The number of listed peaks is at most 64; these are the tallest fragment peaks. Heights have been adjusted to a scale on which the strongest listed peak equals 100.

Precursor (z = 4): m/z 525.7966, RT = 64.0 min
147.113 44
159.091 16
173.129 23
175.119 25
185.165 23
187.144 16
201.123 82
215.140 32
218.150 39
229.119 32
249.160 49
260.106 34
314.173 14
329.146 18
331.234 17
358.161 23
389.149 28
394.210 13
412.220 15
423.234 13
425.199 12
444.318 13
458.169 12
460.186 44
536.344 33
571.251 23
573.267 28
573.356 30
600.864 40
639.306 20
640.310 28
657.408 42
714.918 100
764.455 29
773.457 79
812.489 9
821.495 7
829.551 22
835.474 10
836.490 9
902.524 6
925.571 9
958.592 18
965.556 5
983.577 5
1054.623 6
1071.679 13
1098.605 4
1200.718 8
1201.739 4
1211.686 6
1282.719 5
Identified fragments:
* 714.918 = y12^2
* 201.123 = y2-NH3
* 460.186 = b4
* 147.113 = y1
* 657.408 = y11^2
* 600.864 = y10^2
* 218.150 = y2
* 260.106 = b2
* 536.344 = y9^2
* 229.119 = int DL
* 764.455 = y13^2
* 389.149 = b3
* 573.267 = b5
* 358.161 = int DLE
* 829.551 = y7
* 958.592 = y8
* 329.146 = int QEA
* 331.234 = y3
* 314.173 = int EAL
* 444.318 = y4
* 1071.679 = y9
* 812.489 = y14-NH3^2
* 1200.718 = y10
Best match: MQEALVDLELEKEKLLAK - almost certain
Precursor mass error: +1.2 ppm
Explained intensity: 59%
Backbone bonds with an ion: 14 of 17
Protein match: Mitotic spindle assembly checkpoint protein MAD1 (Mad1l1, Q9WTX8)
Position in protein: 296-313
Protein's organism: Mus musculus
Order taken from the database: M1-Q2, K12-K14

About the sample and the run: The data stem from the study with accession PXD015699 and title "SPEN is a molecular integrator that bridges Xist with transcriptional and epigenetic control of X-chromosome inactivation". Taxonomy: Mus musculus. Experimental condition: material: nuclear extract; extract: GFP-trap immunoprecipitate. Proteins were cut into peptides with trypsin. Measured on Q Exactive HF-X (HCD).